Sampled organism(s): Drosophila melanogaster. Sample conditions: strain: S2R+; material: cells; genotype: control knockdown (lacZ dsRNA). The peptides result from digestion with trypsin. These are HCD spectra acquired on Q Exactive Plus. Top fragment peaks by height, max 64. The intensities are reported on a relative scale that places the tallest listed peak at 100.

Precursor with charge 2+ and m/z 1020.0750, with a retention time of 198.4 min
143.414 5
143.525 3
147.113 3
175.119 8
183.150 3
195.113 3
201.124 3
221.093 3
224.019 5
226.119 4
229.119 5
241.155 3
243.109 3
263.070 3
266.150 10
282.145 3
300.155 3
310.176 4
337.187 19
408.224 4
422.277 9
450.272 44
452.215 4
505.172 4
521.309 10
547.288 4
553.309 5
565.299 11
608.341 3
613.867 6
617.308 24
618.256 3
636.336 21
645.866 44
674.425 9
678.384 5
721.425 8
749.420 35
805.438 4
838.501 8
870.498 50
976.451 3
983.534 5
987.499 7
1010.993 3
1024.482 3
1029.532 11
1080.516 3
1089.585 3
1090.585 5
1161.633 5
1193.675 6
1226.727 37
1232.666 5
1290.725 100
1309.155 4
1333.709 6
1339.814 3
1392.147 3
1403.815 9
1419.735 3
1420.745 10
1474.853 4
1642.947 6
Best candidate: DIAPPAAIPPLPVAVPPM[Oxidation]TR, confident
Modifications: oxidation on M18
Elemental formula: C94H155N23O25S
Explained intensity: 75%
Backbone bonds with an ion: 10 of 19
Species: Drosophila melanogaster
Peak labels: y12 = 1290.725, y17²⁺ = 870.498, internal-PPAAI = 450.272, y12²⁺ = 645.866, y12-CH4SO = 1226.727, b8 = 749.420, y5 = 617.308, b7 = 636.336, internal-APPA = 337.187, b6 = 565.299, internal-APP = 266.150, y13 = 1403.815, y17-CH4SO²⁺ = 838.501, a8 = 721.425, y1 = 175.119, y12-CH4SO²⁺ = 613.867, y16 = 1642.947, y11 = 1193.675, y9 = 983.534, b2 = 229.119, y5-CH4SO = 553.309, b6-H2O = 547.288, y14 = 1474.853, b3 = 300.155, internal-PP = 195.113, y13-CH4SO = 1339.814, a2 = 201.124, b3-H2O = 282.145, a7 = 608.341